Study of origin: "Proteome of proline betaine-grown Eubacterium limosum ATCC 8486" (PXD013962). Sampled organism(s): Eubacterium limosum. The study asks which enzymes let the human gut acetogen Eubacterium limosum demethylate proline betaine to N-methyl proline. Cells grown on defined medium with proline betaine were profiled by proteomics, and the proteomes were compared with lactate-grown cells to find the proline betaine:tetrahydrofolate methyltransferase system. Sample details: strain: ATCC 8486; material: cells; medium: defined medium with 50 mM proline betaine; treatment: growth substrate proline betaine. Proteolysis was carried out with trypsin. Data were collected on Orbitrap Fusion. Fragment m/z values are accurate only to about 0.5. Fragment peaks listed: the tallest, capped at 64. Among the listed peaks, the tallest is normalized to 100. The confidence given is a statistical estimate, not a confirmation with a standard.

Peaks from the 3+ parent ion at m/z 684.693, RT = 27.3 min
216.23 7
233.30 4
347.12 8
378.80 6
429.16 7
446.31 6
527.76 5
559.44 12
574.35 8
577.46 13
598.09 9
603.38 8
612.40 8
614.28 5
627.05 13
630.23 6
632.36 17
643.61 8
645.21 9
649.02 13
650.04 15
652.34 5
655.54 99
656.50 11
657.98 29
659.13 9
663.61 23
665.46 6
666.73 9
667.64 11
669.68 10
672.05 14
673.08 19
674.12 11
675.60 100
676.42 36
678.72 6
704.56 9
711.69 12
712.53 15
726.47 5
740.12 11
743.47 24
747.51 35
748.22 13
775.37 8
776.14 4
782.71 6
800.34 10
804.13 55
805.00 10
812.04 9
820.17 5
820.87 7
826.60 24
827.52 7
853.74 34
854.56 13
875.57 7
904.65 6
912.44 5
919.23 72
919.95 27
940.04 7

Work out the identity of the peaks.
mz,ion
216.23,b2
347.12,b3
429.16,b4-NH3
446.31,b4
527.76,y10²⁺
559.44,b5 or b11-H2O²⁺
574.35,y5
577.46,y11²⁺
627.05,y12²⁺
630.23,b6
645.21,y6
655.54,y13²⁺
704.56,b14²⁺
726.47,b7-NH3
740.12,b15²⁺
743.47,b7
747.51,y15²⁺
775.37,b16²⁺
800.34,b8
804.13,y16²⁺
853.74,y17²⁺
875.57,b18²⁺
919.23,y18²⁺

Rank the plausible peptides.
1. SQMVLALGVVHSGQAAEAQR, 0.99